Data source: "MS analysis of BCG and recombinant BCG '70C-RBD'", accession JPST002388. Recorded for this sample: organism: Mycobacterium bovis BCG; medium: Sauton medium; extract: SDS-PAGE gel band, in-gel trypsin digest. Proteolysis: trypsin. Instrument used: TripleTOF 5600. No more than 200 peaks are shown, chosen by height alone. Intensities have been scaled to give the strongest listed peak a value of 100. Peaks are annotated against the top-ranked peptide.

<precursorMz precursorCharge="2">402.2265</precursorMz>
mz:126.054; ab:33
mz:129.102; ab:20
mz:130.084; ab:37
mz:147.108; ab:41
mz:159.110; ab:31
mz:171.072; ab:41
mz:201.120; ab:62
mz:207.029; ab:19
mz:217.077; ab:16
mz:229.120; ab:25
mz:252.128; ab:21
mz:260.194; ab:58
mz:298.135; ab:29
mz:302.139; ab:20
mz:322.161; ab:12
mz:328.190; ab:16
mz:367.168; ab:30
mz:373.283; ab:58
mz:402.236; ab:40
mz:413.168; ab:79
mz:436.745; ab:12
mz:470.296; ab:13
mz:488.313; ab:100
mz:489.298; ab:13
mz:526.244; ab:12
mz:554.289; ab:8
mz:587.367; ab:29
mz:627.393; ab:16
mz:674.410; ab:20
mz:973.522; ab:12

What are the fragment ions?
[(260.194, "y2"), (373.283, "y3"), (488.313, "y4"), (587.367, "y5"), (674.410, "y6"), (129.102, "y1-H2O"), (130.084, "y1-NH3"), (470.296, "y4-H2O"), (298.135, "b3-H2O"), (413.168, "b4-H2O"), (526.244, "b5-H2O"), (229.120, "DL internal"), (328.190, "VDL internal")]

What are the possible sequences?
ESVDLIK
Estimated confidence: very high
Other candidates: -

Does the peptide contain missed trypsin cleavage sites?
No missed cleavages.

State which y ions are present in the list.
y2, y3, y4, y5 and y6.

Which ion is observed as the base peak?
The ion at m/z 488.313 is y4, corresponding to the last 4 residues (DLIK), charge 1+.

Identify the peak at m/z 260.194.
Ion: y2. m/z: 260.194. Corresponds to the last 2 residues (IK), charge 1+.